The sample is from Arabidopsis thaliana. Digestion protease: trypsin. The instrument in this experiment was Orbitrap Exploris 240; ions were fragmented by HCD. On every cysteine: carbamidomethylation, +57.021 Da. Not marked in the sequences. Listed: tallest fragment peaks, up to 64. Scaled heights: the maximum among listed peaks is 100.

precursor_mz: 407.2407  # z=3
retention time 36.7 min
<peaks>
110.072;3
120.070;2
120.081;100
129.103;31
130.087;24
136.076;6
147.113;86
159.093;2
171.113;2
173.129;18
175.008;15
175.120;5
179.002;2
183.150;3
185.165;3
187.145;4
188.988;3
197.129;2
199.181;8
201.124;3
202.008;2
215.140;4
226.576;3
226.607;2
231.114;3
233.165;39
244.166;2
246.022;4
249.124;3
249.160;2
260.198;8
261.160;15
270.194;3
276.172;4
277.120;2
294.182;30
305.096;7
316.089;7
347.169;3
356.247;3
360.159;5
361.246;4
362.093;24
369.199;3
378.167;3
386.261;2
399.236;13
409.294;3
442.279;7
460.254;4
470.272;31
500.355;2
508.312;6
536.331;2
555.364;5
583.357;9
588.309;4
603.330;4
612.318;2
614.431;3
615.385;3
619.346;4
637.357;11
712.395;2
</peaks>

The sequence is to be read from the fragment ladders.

Charge 3+ and m/z 407.2407 put the neutral mass of the precursor at 1218.700 Da.

y ladder from the C-terminus, baseline water + proton = 19.018:
y1 147.113: +128.095 = K
y2 260.198: +113.085 = L/I
y3 361.246: +101.048 = T
y4 508.312: +147.066 = F
y5 637.357: +129.045 = E
Remainder from the last y ion to MH+: 582.35 = a gap (residues unknown)

b ions, from the N-terminus, starting at a proton (1.007):
b2 270.194: +269.187 = a gap (could be L/I + R, in either order)
b3 399.236: +129.042 = E
b4 470.272: +71.036 = A
b5 583.357: +113.085 = L/I
b6 712.395: +129.038 = E

Combined: <269.187>EALEFTLK. These steps give only the mass of each gap. L = Leu or Ile.

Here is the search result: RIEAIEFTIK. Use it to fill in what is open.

269.187 Da is RI, whose residues add up to 269.185.
Peptide mass: 1218.697 Da (calculated).

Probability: 0.99
Interpreted peaks:
120.081	immonium F
129.103	y1-H2O
130.087	y1-NH3
147.113	y1
187.145	internal TI-CO
197.129	internal TI-H2O
215.140	internal TI
231.114	internal FT-H2O
249.124	internal FT
260.198	y2
270.194	b2
277.120	internal EF
360.159	internal EFT-H2O
361.246	y3
378.167	internal EFT
399.236	b3
442.279	a4
470.272	b4
508.312	y4
555.364	a5
583.357	b5
619.346	y5-H2O
637.357	y5
712.395	b6